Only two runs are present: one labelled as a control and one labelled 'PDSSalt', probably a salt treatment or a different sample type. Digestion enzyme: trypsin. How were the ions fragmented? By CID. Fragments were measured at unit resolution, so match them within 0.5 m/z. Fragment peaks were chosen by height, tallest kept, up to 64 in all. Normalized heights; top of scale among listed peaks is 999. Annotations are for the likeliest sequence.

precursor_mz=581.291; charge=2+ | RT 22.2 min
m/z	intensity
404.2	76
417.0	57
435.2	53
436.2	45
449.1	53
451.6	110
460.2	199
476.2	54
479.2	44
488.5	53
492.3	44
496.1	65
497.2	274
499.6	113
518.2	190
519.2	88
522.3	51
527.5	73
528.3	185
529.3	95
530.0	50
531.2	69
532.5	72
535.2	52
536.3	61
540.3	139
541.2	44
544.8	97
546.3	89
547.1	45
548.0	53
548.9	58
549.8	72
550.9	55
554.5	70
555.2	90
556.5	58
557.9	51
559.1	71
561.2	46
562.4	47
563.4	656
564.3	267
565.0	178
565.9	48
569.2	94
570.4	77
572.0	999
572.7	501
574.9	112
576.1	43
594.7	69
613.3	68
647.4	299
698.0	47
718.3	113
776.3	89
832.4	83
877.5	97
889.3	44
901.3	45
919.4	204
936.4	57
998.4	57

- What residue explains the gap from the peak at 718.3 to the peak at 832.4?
  Measured gap 114.1 versus residue mass 114.0: a match to asparagine (N).

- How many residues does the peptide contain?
  It has 11 residues.

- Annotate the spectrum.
  y4 404.2; y9^2+ 460.2; b5-18 497.2; y5 518.2; y5 13C 519.2; precursor-18^2+ 572.0; y6 647.4; y7 718.3; y8 832.4; y9 919.4; b10-17 998.4

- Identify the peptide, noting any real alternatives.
  EISNAENSGLK [firm]